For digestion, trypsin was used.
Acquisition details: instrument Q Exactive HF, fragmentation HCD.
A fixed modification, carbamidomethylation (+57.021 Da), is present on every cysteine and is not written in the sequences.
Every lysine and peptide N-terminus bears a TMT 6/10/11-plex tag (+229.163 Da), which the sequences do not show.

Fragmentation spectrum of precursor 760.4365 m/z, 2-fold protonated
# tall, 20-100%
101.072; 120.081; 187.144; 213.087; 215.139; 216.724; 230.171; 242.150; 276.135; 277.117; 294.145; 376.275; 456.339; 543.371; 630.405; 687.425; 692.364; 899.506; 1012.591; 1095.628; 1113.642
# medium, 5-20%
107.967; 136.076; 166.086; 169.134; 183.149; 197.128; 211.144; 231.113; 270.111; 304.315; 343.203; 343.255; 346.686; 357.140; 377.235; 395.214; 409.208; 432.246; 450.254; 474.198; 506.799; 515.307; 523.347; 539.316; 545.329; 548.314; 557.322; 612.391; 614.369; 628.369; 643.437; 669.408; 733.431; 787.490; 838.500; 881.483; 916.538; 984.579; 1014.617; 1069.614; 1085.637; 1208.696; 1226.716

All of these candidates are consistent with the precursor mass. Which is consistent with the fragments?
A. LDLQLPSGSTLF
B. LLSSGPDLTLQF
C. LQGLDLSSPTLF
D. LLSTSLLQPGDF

Candidate B: LLSSGPDLTLQF. The b and y ion matches total 2 for A, 11 for B, 2 for C and 4 for D.

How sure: very high, 99%
Assignments: 101.072 [imm(Q)], 120.081 [imm(F)], 166.086 [y_1], 187.144 [internal-LT-28], 197.128 [internal-LT-18], 213.087 [internal-PD], 215.139 [internal-LT], 230.171 [intact tag], 242.150 [internal-LQ], 270.111 [internal-GPD], 276.135 [y_2-18], 277.117 [y_2-17], 294.145 [y_2], 343.255 [b_1], 357.140 [internal-SGPD], 456.339 [b_2], 543.371 [b_3], 612.391 [b_4-18], 630.405 [b_4], 669.408 [b_5-18], 687.425 [b_5], 899.506 [b_7], 1012.591 [b_8], 1085.637 [a_9], 1095.628 [b_9-18], 1113.642 [b_9], 1226.716 [b_10]